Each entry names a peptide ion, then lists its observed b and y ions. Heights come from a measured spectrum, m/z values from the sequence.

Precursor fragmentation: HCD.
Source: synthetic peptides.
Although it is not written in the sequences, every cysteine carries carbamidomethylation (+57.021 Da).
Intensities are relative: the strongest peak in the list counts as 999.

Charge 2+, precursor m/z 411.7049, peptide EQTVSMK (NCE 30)
147.113	999	y1
258.108	16	b2
278.153	215	y2
347.184	19	y6^2
365.185	911	y3
464.254	205	y4
565.301	522	y5
693.360	23	y6

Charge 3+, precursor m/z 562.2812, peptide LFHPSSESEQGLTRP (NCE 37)
116.071	100	y1
243.655	8	y4^2
261.160	6	b2
272.166	126	y5^2
272.172	126	y2
336.195	11	y6^2
373.219	372	y3
398.219	623	b3
399.693	16	b7^2
443.209	8	b8^2
486.303	158	y4
495.271	10	b4
507.730	6	b9^2
543.325	999	y5
582.303	43	b5
669.336	56	b6
671.383	322	y6
798.378	123	b7
800.426	35	y7
885.410	107	b8
887.458	33	y8
1014.453	57	b9
1190.565	8	y11
1199.533	18	b11

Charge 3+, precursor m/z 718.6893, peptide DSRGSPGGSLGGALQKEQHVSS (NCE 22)
106.050	81	y1
292.150	123	y3
359.167	109	b3
429.209	334	y4
471.736	163	y8^2
486.231	122	b11^2
514.741	236	b12^2
528.278	168	y9^2
550.260	659	b13^2
557.268	140	y5
592.307	133	y11^2
606.802	340	b14^2
620.818	209	y12^2
670.831	144	b15^2
686.310	261	y6
799.400	299	b17^2
801.349	278	b9
814.405	136	y7
863.429	999	b18^2
931.959	621	b19^2
942.464	265	y8
1055.548	115	y9

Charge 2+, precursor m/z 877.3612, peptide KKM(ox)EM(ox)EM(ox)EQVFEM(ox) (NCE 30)
166.053	999	y1
257.197	78	b2
295.096	476	y2
442.164	798	y3
541.233	136	y4
607.249	454	b9^2
656.783	428	b10^2
680.311	71	b5
730.317	234	b11^2
794.838	388	b12^2
809.353	73	b6
1312.558	216	b10

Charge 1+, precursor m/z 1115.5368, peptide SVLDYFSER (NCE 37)
175.119	560	y1
187.108	572	b2
300.192	129	b3
304.162	87	y2
391.194	101	y3
415.219	405	b4
538.262	91	y4
578.282	47	b5
701.325	999	y5
816.352	52	y6
929.436	27	y7

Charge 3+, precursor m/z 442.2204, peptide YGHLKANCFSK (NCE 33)
147.113	999	y1
221.092	131	b2
234.145	625	y2
358.151	604	b3
381.213	432	y3
392.709	135	b7^2
427.713	588	y7^2
471.235	208	b4
472.724	141	b8^2
484.255	189	y8^2
541.244	348	y4
552.785	704	y9^2
581.295	874	y10^2
599.330	226	b5
655.287	204	y5
726.324	521	y6
854.419	621	y7
967.503	389	y8

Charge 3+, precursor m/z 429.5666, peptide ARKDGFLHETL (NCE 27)
132.102	364	y1
228.146	11	b2
233.150	309	y2
236.137	88	b4^2
264.648	16	b5^2
338.182	37	b6^2
356.240	33	b3
362.192	23	y3
380.205	226	y6^2
394.724	23	b7^2
463.254	999	b8^2
471.267	53	b4
499.251	37	y4
527.775	959	b9^2
530.277	73	y9^2
578.299	825	b10^2
612.335	59	y5
675.357	39	b6
759.404	18	y6
788.441	99	b7

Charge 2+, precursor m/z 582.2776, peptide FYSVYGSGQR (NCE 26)
175.119	17	y1
303.178	6	y2
311.139	315	b2
334.162	36	y6^2
360.199	34	y3
383.696	7	y7^2
398.171	158	b3
427.212	11	y8^2
447.231	52	y4
497.239	29	b4
504.252	384	y5
508.743	21	y9^2
660.303	11	b5
667.316	684	y6
717.324	2	b6
766.384	192	y7
804.356	2	b7
853.416	999	y8
1016.480	64	y9

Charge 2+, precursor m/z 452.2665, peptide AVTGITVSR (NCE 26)
171.113	602	b2
175.119	24	y1
231.637	2	y4^2
262.151	59	y2
272.160	212	b3
288.179	60	y5^2
316.690	5	y6^2
329.182	69	b4
361.219	118	y3
367.214	357	y7^2
416.748	29	y8^2
442.266	41	b5
462.267	639	y4
543.314	9	b6
575.351	147	y5
632.373	383	y6
642.382	1	b7
729.414	1	b8
733.420	999	y7
832.489	6	y8

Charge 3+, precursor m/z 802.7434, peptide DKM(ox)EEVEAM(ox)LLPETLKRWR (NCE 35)
175.119	999	y1
244.129	713	b2
361.198	72	y2
391.165	86	b3
430.267	114	y6^2
543.314	492	y8^2
599.856	110	y9^2
649.250	65	b5
656.398	148	y10^2
729.916	89	y11^2
765.435	244	y12^2
829.956	310	y13^2
879.490	320	y14^2
944.011	240	y15^2
1008.533	317	y16^2
1082.050	138	y17^2
1085.621	254	y8

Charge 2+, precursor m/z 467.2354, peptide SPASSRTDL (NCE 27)
132.102	99	y1
185.092	355	b2
247.129	13	y2
256.129	208	b3
343.161	43	b4
375.193	38	y7^2
401.688	117	b8^2
423.719	999	y8^2
504.278	37	y4
591.310	255	y5
678.342	744	y6
687.342	17	b7
749.379	966	y7
802.369	47	b8
846.432	54	y8